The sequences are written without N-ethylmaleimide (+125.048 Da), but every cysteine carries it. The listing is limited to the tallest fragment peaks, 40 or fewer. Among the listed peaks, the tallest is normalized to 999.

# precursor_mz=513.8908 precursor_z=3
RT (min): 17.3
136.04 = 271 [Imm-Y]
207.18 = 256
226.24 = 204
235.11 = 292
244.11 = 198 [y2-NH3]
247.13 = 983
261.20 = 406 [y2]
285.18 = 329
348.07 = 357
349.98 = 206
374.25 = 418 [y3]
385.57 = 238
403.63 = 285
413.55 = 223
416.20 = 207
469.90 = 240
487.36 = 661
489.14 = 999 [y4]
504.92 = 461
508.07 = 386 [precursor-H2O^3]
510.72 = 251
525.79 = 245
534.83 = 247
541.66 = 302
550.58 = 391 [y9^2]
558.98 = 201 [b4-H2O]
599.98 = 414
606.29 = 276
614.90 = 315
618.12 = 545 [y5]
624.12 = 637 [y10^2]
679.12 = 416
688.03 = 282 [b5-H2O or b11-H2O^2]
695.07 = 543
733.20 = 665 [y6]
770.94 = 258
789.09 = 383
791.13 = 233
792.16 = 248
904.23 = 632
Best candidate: EYFHETDEDINK
How sure: secure, 99%
Chemical formula: C67H94N16O26
Error: -1.3 ppm
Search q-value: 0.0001
Precursor neutral mass: 1538.651 Da

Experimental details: For digestion, trypsin was used. Fragmentation was carried out by HCD, with Orbitrap Fusion Lumos as the instrument. The fragment scans are low resolution (about ±0.5 m/z).